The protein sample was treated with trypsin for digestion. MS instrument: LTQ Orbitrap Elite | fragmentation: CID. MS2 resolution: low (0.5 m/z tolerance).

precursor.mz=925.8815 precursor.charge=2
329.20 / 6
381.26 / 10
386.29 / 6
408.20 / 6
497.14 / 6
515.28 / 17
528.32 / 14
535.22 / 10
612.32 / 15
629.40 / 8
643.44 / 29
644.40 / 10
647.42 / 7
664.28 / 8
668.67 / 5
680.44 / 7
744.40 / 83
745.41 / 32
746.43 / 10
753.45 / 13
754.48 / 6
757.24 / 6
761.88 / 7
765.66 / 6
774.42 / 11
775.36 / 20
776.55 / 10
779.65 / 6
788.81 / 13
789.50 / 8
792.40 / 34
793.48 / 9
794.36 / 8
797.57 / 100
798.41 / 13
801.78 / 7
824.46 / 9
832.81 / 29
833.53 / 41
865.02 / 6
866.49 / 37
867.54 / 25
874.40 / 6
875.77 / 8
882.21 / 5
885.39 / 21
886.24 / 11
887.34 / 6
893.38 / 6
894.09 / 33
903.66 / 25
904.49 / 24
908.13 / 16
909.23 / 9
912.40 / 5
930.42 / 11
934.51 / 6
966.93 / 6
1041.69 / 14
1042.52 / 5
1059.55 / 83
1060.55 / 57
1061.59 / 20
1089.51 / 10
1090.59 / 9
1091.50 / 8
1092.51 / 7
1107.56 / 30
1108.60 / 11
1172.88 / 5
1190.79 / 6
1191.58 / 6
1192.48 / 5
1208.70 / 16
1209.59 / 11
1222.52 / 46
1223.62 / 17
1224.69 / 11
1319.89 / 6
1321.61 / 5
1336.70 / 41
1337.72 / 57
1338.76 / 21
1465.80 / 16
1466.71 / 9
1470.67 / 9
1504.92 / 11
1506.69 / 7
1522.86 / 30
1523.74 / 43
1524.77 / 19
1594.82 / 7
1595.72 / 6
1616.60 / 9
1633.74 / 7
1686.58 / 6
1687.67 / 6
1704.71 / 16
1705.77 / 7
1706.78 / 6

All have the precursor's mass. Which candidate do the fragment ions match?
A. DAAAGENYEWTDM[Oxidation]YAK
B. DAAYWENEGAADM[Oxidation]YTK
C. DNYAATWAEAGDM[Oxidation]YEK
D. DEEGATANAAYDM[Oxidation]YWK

Option A: DAAAGENYEWTDM[Oxidation]YAK.

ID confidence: 99%
Peak assignments: {"y13 2+": 797.57, "y6": 744.40, "y8": 1059.55, "y8 M+1": 1060.55, "y9": 1222.52, "y10": 1336.70, "b8": 792.40, "y6 M+1": 745.41, "b10": 1107.56, "y12": 1522.86, "y5": 643.44, "b8-NH3": 775.36, "y9 M+1": 1223.62, "b6": 515.28, "b15": 1704.71, "b11": 1208.70, "y11": 1465.80, "b7-NH3": 612.32, "y4": 528.32, "b10 M+1": 1108.60, "b8-H2O": 774.42, "b11 M+1": 1209.59, "y7": 930.42, "y5 M+1": 644.40, "y3": 381.26, "b10-H2O": 1089.51, "b8-NH3 M+1": 776.55, "b8 M+1": 793.48, "b13": 1470.67, "y11 M+1": 1466.71, "b10-H2O M+1": 1090.59, "b14-NH3": 1616.60, "b7": 629.40, "b15 M+1": 1705.77, "y12 2+": 761.88, "b14": 1633.74, "b11-NH3": 1191.58, "b5": 386.29, "a9": 893.38, "b4": 329.20, "y7-H2O": 912.40, "b11-NH3 M+1": 1192.48}